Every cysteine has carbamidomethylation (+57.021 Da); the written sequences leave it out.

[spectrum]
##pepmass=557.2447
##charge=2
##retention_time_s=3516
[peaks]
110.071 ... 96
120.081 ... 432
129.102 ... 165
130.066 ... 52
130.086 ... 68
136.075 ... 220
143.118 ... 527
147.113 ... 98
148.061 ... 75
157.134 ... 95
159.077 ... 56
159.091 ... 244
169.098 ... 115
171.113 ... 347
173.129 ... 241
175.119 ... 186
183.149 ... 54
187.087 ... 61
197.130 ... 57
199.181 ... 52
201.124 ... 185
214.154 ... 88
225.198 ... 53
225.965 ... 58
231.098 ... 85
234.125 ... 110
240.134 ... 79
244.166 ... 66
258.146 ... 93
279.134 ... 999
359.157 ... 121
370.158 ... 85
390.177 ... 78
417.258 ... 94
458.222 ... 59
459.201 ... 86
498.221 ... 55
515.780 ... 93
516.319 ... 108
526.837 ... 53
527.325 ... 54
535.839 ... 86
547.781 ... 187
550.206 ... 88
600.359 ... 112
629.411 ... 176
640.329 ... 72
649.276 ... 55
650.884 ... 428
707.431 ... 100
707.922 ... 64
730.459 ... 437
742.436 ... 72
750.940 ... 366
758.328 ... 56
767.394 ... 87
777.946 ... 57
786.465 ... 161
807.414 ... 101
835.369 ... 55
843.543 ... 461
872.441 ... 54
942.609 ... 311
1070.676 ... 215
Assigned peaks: y2 +PY at 279.134, b3 +NFQ at 390.177, b4 +C at 550.206, b5 +V at 649.276, a2 at 234.125, imm F at 120.081, imm Y at 136.075, imm W at 159.091
Top hit: NFQCVWPY
Confidence in the match: strong, 95%
Also possible: none in contention
Mods: only the fixed ones | Mass error: -0.1 ppm | Matched intensity: 23% | Backbone bonds with an ion: 4 of 7 | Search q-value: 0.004 | Observed mass: 1112.475 Da | Specificity: one end was not made by the enzyme | Stretches of unproven order: N1-Q3, P7-Y8

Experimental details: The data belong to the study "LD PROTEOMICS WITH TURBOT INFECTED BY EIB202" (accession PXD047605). The biological source of the sample is Scophthalmus maximus. Sample details: material: liver lipid droplets; time: 48 hours post-injection; treatment: PBS injection (control). Protease for the digest: trypsin. For these measurements the instrument was Q Exactive HF and fragmentation was done by HCD.